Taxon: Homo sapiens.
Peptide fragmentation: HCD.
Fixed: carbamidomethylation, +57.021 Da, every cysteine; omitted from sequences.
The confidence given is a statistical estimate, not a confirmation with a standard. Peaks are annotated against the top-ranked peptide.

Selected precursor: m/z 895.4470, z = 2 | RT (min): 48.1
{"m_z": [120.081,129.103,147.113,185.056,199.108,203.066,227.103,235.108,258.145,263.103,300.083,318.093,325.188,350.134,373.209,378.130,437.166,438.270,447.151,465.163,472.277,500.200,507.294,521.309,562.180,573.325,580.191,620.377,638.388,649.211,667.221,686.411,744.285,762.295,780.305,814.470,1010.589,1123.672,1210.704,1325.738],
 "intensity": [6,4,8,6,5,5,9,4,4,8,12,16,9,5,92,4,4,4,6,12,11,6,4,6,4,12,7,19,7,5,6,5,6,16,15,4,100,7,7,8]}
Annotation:
* 147.11 = y1+ +K
* 373.21 = y3+ +PE
* 472.28 = y4+ +V
* 573.33 = y5+ +T
* 686.41 = y6+ +I
* 814.47 = y7+ +Q
* 1010.59 = y9+ +PV
* 1123.67 = y10+ +L
* 1210.70 = y11+ +S
* 1325.74 = y12+ +D
* 203.07 = b2+ +DS
* 318.09 = b3+ +N[Deamidated]
* 465.16 = b4+ +F
* 580.19 = b5+ +D
* 667.22 = b6+ +S
* 780.31 = b7+ +L
* 129.10 = y1-H2O+
* 258.15 = y2-H2O+
* 185.06 = b2-H2O+
* 300.08 = b3-H2O+
* 447.15 = b4-H2O+
* 562.18 = b5-H2O+
* 649.21 = b6-H2O+
* 762.30 = b7-H2O+
* 437.17 = a4+
* 199.11 = internal PE-CO
* 227.10 = internal PE
* 235.11 = internal N[Deamidated]F-CO
* 263.10 = internal N[Deamidated]F
* 325.19 = internal PVQ
* 350.13 = internal SN[Deamidated]F
* 378.13 = internal N[Deamidated]FD
* 438.27 = internal LPVQ
* 638.39 = internal PVQITV
* 120.08 = imm(F)
Ranking:
- DSN[Deamidated]FDSLPVQITVPEK, 99%
PTMs: deamidation on N3
Elemental formula: C79H124N18O29
Precursor mass error: +0.7 ppm
Matched intensity: 91%
Protein match: Disintegrin and metalloproteinase domain-containing protein 2 (ADAM2, Q99965)
Taxon: Homo sapiens
Measured neutral mass: 1788.879 Da
Residues the ladder does not order: D1-S2, P8-V9, P14-E15